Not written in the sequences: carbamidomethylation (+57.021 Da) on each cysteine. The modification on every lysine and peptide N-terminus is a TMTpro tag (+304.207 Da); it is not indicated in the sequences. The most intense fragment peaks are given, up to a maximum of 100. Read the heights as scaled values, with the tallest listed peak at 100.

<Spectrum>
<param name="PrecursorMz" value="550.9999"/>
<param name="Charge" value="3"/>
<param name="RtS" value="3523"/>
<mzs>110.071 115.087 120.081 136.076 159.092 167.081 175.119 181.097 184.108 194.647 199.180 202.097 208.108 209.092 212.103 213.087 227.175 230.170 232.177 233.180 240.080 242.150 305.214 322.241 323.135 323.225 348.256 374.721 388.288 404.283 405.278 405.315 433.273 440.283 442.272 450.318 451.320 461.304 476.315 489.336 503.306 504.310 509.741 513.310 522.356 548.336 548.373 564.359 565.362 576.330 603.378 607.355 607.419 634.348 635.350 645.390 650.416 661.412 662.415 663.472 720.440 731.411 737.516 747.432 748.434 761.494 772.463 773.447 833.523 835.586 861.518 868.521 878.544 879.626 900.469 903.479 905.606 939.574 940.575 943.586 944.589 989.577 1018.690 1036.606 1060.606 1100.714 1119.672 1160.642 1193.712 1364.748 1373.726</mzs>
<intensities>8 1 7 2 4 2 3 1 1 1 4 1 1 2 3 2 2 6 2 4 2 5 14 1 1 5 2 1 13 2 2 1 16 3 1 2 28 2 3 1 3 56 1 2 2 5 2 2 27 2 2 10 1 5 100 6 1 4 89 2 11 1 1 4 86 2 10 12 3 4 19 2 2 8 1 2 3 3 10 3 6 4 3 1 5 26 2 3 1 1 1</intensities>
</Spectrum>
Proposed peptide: QAMLLQPNK
Certainty: 0.99
Modifications: only the fixed ones | Calculated monoisotopic mass: 1649.9784 Da | Precursor error: -0.3 ppm | Intensity explained: 71% | Backbone bonds with an ion: 8 of 8 | Specificity: one end was not made by the enzyme | Order not fixed by the main ion series: none
Ions assigned:
184.108: int. PN-CO
199.180: int. LL-CO
212.103: int. PN
227.175: int. LL
242.150: int. LQ
305.214: cleaved tag
405.278: a1
433.273: b1
451.320: y1
476.315: a2
504.310: b2
548.336: y2-NH3
565.362: y2
607.355: a3
635.350: b3
645.390: y3-NH3
662.415: y3
720.440: a4
731.411: b4-NH3
748.434: b4
772.463: y4-H2O
773.447: y4-NH3
833.523: a5
861.518: b5
989.577: b6

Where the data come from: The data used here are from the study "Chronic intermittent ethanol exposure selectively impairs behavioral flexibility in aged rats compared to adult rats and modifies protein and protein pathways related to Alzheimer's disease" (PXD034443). The sample was sourced from Rattus norvegicus. The sample: material: hippocampus; time: aged (70 weeks old at start); tmt mix: ethanol gavage and water gavage rats; fraction: 15. The digestion used trypsin. Recorded on Q Exactive HF.